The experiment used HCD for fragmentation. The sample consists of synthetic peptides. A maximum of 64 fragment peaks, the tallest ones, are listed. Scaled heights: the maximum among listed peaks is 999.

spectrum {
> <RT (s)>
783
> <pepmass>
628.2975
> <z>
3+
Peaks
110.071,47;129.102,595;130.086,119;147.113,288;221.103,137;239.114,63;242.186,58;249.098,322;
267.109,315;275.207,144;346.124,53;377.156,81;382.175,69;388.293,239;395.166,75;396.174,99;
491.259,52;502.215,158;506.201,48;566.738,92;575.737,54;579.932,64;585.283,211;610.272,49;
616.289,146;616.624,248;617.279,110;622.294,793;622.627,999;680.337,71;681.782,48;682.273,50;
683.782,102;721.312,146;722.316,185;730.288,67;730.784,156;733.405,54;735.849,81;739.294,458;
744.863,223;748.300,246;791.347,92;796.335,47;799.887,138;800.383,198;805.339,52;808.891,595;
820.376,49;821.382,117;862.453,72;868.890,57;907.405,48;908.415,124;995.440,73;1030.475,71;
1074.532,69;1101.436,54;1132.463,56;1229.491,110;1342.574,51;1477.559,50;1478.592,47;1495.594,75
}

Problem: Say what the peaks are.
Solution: 147.113 = y1+, 275.207 = y2+, 388.293 = y3+, 733.405 = y6+, 862.453 = y7+, 1074.532 = y9+, 680.337 = y11++, 744.863 = y12++, 808.891 = y13++, 585.283 = y14+++, 267.109 = b2+, 395.166 = b3+, 575.737 = b9++, 1495.594 = b12+, 748.300 = b12++, 868.890 = b14++, 129.102 = y1-H2O+, 130.086 = y1-NH3+, 799.887 = y13-H2O++, 800.383 = y13-NH3++, 249.098 = b2-H2O+, 377.156 = b3-H2O+, 506.201 = b4-H2O+, 791.347 = b6-H2O+, 396.174 = b6-H2O++, 502.215 = b8-H2O++, 1132.463 = b9-H2O+, 566.738 = b9-H2O++, 681.782 = b11-H2O++, 682.273 = b11-NH3++, 739.294 = b12-H2O++, 796.335 = b13-NH3++, 239.114 = a2+, 622.294 = precursor-H2O+++, 622.627 = precursor-NH3+++, 242.186 = internal-IK, 346.124 = internal-DET, 110.071 = immonium H

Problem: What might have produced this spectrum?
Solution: EHQEREPDETEDIKK (firm, 99%)